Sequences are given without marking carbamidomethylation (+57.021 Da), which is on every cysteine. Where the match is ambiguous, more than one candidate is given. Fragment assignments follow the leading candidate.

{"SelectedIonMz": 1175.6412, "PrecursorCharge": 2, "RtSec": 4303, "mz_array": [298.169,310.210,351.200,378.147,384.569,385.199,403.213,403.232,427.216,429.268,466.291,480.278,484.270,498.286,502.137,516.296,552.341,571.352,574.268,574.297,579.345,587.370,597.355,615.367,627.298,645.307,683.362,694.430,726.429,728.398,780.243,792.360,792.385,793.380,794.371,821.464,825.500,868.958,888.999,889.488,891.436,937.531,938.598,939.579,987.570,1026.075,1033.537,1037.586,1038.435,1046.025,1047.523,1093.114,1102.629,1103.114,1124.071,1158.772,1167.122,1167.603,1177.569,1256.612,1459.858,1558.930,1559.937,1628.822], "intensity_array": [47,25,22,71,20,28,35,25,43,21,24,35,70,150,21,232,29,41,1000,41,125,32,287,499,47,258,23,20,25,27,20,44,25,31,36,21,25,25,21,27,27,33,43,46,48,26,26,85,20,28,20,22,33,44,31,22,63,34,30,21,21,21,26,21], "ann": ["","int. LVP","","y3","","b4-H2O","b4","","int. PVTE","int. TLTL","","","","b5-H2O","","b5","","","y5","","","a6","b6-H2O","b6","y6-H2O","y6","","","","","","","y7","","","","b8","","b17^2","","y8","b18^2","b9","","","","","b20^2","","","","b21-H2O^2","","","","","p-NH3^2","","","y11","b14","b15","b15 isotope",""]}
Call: STLTLVPLLGVHEVVFAPVTEE
Estimated confidence: almost certain
Mods: none; Monoisotopic mass: 2349.2832 Da; Bonds covered: 13 of 21; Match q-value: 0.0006; Protein: Gastric inhibitory polypeptide receptor (GIPR, P48546); Residues: 342-363; Observed mass: 2349.268 Da; Order not fixed by the main ion series: S1-T4, P7-L8, G10-V11, H12-V14

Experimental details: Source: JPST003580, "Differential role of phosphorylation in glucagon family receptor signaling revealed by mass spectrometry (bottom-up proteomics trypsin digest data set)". Material from Homo sapiens was analysed. Sample conditions: strain: FreeStyle 293-F; material: cells; treatment: vehicle (DMSO); time: 10 min. Proteolysis: trypsin.